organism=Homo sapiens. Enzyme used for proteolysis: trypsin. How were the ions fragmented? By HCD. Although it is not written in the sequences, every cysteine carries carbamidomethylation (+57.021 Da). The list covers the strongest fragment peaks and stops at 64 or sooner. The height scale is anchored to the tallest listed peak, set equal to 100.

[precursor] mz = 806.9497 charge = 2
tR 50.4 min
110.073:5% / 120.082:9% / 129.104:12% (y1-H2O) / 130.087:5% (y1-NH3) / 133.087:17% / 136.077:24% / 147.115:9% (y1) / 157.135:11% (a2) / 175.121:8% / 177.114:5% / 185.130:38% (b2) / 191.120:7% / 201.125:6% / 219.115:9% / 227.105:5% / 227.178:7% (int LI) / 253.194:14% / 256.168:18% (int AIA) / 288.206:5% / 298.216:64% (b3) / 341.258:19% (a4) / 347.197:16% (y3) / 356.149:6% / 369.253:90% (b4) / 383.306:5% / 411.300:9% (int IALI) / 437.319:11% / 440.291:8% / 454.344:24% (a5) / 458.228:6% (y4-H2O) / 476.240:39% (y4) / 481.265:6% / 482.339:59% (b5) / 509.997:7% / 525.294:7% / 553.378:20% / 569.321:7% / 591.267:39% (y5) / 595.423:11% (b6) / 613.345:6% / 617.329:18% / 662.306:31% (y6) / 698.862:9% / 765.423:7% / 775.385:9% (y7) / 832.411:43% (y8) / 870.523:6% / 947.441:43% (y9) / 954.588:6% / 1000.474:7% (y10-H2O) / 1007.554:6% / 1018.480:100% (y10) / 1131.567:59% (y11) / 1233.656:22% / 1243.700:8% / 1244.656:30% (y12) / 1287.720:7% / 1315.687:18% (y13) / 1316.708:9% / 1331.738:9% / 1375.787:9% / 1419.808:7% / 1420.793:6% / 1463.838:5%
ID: LAIALIADGLAN(+0.98)EAEK
Confidence: 99%
Modified residues: deamidation on N12
Matched intensity: 71%
Bonds covered: 13 of 15
From protein: Methyl-CpG-binding domain protein 3-like 1 (MBD3L1, Q8WWY6)
Residues: 168-183
Organism: Homo sapiens